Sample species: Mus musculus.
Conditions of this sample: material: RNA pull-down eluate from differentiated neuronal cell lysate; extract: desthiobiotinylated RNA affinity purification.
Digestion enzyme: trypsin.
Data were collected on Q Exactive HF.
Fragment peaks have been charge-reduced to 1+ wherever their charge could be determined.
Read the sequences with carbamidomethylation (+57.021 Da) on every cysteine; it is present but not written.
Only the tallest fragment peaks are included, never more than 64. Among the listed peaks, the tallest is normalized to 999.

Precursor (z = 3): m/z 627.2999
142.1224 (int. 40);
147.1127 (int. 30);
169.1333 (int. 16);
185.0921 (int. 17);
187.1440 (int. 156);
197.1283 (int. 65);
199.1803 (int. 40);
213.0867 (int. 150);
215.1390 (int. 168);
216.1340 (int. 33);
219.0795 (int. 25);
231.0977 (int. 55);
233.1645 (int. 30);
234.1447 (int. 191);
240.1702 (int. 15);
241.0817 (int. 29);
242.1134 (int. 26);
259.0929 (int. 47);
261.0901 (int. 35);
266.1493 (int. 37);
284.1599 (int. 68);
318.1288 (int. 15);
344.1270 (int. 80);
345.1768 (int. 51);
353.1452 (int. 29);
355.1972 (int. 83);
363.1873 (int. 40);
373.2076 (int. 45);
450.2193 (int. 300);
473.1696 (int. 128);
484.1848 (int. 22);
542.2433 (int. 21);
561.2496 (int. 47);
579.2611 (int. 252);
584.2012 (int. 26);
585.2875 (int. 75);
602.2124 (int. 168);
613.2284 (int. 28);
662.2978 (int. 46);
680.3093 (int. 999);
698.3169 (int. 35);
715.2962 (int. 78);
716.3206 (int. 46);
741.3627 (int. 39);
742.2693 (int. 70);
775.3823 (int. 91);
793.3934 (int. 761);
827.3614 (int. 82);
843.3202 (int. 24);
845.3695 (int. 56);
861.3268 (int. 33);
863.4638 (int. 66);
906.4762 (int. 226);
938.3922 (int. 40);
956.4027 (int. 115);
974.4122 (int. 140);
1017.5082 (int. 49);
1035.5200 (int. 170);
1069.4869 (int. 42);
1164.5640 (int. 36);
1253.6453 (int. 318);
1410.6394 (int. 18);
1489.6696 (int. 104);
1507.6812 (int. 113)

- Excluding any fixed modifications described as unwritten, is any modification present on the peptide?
  Modifications to report: none.

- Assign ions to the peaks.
  147.1127 y1+ +K
234.1447 y2+ +S
363.1873 y3+ +E
450.2193 y4+ +S
579.2611 y5+ +E
680.3093 y6+ +T
793.3934 y7+ +L
906.4762 y8+ +I
1035.5200 y9+ +E
1164.5640 y10+ +E
1410.6394 y12+ +DM
1507.6812 y13+ +P
215.1390 b2+ +IT
373.2076 b4+ +SA
585.2875 b6+ +PD
845.3695 b8+ +ME
974.4122 b9+ +E
216.1340 y2-H2O+
345.1768 y3-H2O+
561.2496 y5-H2O+
662.2978 y6-H2O+
775.3823 y7-H2O+
1017.5082 y9-H2O+
1489.6696 y13-H2O+
197.1283 b2-H2O+
284.1599 b3-H2O+
355.1972 b4-H2O+
698.3169 b7-H2O+
827.3614 b8-H2O+
956.4027 b9-H2O+
1069.4869 b10-H2O+
187.1440 a2+
185.0921 internal PD-CO
213.0867 internal PD
231.0977 internal TE
241.0817 internal EE-H2O
259.0929 internal EE
261.0901 internal ME
318.1288 internal TES
344.1270 internal PDM
473.1696 internal PDME
602.2124 internal PDMEE
715.2962 internal PDMEEI

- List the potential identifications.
  ITSAPDMEEILTESESK
Reliability: 99%

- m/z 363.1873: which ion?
  The peak at m/z 363.1873 is the ion y3+, which here means the last 3 residues (ESK), charge 1+.

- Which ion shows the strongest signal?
  m/z 680.3093 is identified as y6+, representing the last 6 residues (TESESK), charge 1+.